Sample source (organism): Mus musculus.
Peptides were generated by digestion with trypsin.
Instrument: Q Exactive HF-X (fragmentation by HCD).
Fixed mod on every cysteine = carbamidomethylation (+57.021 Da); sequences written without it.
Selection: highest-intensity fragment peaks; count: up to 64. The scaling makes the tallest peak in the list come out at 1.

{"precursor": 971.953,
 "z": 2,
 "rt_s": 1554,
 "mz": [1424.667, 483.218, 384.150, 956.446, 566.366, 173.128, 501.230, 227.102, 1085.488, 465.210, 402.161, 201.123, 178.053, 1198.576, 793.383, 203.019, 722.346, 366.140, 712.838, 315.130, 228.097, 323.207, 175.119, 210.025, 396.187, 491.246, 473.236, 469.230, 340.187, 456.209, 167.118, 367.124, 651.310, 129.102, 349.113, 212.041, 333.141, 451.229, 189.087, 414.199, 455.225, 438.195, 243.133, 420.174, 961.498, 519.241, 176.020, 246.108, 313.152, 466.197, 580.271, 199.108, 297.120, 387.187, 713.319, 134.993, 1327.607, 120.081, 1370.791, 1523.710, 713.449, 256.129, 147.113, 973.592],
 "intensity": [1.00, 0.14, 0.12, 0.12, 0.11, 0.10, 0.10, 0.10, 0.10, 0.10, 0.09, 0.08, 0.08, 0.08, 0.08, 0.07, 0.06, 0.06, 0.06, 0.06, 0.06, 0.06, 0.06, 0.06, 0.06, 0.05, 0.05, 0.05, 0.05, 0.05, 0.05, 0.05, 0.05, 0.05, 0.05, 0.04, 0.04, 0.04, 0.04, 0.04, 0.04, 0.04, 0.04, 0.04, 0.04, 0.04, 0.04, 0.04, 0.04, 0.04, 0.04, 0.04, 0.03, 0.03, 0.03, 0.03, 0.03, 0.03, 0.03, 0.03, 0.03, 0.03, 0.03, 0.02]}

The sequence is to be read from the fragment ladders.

The precursor at m/z 971.953, charge 2+, has a neutral mass of 1941.891 Da.

Start at 19.018 (water plus a proton) and follow the y series from the C-terminus:
y1 175.119: +156.101 = R
y3 451.229: +276.110 = a gap (could be E + F, in either order)
y4 580.271: +129.042 = E
y5 651.310: +71.039 = A
y6 722.346: +71.036 = A
y7 793.383: +71.037 = A
y8 956.446: +163.063 = Y
y9 1085.488: +129.042 = E
y10 1198.576: +113.088 = L/I
y11 1327.607: +129.031 = E
y12 1424.667: +97.060 = P
Remaining mass between the last y ion and MH+: 518.23 = a gap of unknown composition

b ions: N-terminus first, starting mass one proton (1.007):
b2 189.087: +188.080 = a gap (could be G + M, or S + T, in either order)
b3 246.108: +57.021 = G
b4 333.141: +87.033 = S
b5 420.174: +87.033 = S
b6 519.241: +99.067 = V

These steps get as far as [188.080]GSSVPELEYAAAE[276.110]R, leaving the gaps open. Leu and Ile weigh the same, so both are written L.

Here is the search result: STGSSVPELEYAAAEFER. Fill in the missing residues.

188.080: ST, 188.080 by calculation
276.110: FE, 276.111 by calculation
Total: 1941.896 Da calculated, 1941.891 Da from the precursor.

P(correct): 0.99
Peak assignments: F immonium (120.08) | y1+ (175.12) | b2+ (189.09) | internal PE-CO (199.11) | internal PE (227.10) | b3-H2O+ (228.10) | internal EL (243.13) | b3+ (246.11) | b4-H2O+ (315.13) | b4+ (333.14) | internal PEL (340.19) | b5-H2O+ (402.16) | b5+ (420.17) | y3+ (451.23) | internal PELE (469.23) | a6+ (491.25) | b6-H2O+ (501.23) | b6+ (519.24) | y4+ (580.27) | y5+ (651.31) | y12++ (712.84) | y6+ (722.35) | y7+ (793.38) | y8+ (956.45) | y9+ (1085.49) | y10+ (1198.58) | y11+ (1327.61) | y12+ (1424.67)